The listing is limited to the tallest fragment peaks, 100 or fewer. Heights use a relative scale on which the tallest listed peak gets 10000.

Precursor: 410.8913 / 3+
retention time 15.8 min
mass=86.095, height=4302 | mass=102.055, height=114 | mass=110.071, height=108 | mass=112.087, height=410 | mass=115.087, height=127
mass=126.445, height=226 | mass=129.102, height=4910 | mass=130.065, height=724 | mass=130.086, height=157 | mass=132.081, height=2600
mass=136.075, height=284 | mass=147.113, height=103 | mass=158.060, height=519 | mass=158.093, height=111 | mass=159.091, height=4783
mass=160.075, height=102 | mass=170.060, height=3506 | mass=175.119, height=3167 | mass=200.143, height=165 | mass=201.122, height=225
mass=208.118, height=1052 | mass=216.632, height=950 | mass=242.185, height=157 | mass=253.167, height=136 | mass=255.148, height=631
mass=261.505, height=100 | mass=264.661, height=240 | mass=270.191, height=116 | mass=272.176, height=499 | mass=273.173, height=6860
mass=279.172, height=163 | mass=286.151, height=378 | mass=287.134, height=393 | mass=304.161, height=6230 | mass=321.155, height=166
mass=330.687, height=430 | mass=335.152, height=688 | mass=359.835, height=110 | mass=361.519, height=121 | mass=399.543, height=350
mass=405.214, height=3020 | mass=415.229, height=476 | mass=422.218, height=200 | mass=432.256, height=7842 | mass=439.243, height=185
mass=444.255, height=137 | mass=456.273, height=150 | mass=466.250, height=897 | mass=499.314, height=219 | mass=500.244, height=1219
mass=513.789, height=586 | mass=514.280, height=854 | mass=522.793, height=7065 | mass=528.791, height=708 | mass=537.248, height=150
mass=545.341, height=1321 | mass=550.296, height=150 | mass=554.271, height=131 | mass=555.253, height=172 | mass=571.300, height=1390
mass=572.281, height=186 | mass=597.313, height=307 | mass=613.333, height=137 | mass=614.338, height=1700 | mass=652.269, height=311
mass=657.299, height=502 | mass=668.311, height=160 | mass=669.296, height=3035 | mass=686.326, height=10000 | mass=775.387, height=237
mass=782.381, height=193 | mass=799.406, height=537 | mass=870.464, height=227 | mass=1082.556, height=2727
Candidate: WLRDDLKER (0.99)
Calculated monoisotopic mass: 1229.6517 Da
Precursor error: +0.3 ppm
Matched intensity: 75%
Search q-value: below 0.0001
Interpreted peaks: b5 (686.33), y3 (432.26), y8^2 (522.79), y4^2 (273.17), y2 (304.16), W immonium (159.09), L/I immonium (86.10), y1 (175.12), b5-17 (669.30), precursor-17^3 (405.21), b4 (571.30), y4 (545.34), int. LRDD (500.24), y3-17^2 (208.12), y3^2 (216.63), y7^2 (466.25), y8-17^2 (514.28), b5-17^2 (335.15), y8-18^2 (513.79), b6 (799.41), a2 (272.18), y3-17 (415.23), y5^2 (330.69), R-17 immonium (112.09), y2-17 (287.13), b4^2 (286.15), y4-17^2 (264.66), y6 (775.39), b6-17 (782.38), b3-17 (439.24), b5-18 (668.31), int. LK (242.19), b3 (456.27), b4-17 (554.27), int. LR (270.19), E immonium (102.06), y1-17 (158.09)

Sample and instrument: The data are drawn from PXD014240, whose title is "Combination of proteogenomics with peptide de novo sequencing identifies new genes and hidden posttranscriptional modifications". Sample from Sordaria macrospora. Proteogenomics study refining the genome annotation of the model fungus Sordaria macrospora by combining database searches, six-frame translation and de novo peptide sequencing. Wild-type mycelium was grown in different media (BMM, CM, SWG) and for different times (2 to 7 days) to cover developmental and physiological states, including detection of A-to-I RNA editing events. The digest was prepared with trypsin.